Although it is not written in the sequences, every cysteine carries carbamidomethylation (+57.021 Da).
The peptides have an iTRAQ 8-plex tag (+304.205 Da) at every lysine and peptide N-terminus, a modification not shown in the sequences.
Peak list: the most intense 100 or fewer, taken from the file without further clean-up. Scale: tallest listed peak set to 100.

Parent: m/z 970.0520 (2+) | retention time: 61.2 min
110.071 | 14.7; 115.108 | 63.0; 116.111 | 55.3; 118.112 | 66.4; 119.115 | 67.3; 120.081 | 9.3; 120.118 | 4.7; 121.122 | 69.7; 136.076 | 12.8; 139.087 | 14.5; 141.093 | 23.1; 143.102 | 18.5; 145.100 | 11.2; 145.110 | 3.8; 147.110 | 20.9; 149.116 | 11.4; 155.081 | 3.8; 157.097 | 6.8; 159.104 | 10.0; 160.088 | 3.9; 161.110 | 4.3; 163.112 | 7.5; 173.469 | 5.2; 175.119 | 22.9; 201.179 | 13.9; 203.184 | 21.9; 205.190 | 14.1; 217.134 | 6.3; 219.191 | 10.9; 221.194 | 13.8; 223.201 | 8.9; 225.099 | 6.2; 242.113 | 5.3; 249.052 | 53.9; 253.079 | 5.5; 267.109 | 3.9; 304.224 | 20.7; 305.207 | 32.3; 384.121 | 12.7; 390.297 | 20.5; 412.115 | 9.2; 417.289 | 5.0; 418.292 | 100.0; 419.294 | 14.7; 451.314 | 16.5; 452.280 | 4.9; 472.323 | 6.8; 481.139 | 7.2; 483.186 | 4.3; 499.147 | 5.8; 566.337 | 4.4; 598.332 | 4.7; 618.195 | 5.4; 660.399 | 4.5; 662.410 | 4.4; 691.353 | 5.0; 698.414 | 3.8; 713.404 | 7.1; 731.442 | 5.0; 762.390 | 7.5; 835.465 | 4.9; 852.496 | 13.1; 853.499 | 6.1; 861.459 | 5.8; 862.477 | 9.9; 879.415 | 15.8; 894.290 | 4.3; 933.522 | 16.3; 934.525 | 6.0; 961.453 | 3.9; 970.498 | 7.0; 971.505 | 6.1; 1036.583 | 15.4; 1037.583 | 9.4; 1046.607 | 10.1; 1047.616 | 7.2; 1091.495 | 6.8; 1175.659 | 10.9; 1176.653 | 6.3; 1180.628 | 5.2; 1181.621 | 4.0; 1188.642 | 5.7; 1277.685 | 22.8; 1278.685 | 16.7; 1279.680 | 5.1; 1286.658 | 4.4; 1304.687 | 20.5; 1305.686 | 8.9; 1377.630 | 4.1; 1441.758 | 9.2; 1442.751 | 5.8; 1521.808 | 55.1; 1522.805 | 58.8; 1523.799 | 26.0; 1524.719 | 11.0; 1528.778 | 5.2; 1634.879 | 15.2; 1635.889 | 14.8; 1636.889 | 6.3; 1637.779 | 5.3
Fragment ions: 175.119 y1, 472.323 y4, 698.414 y6, 852.496 y8, 1036.583 y10, 1180.628 y12, 1277.685 y13, 1521.808 y15, 418.292 b1, 662.410 b3, 835.465 y8-NH3, 390.297 a1, 242.113 int. PGS, 115.108 reporter ion, 116.111 reporter ion, 118.112 reporter ion, 119.115 reporter ion, 120.118 reporter ion, 121.122 reporter ion, 419.294 b1 M+1, 853.499 y8 M+1, 1037.583 y10 M+1, 1278.685 y13 M+1, 1279.680 y13 M+2, 1522.805 y15 M+1, 1523.799 y15 M+2
Top hit: LPFPGSPSPGPELALR
How sure: 0.99
Modifications: only the fixed ones | Molecular formula: C83[13C]7H143N22[15N]O24 | Calculated mass: 1938.0882 Da | Backbone bonds with an ion: 8 of 15

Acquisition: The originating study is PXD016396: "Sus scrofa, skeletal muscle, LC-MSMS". Sample source (organism): Sus scrofa domesticus. Proteolysis was carried out with trypsin. Precursors were fragmented using HCD; instrument: Orbitrap Fusion.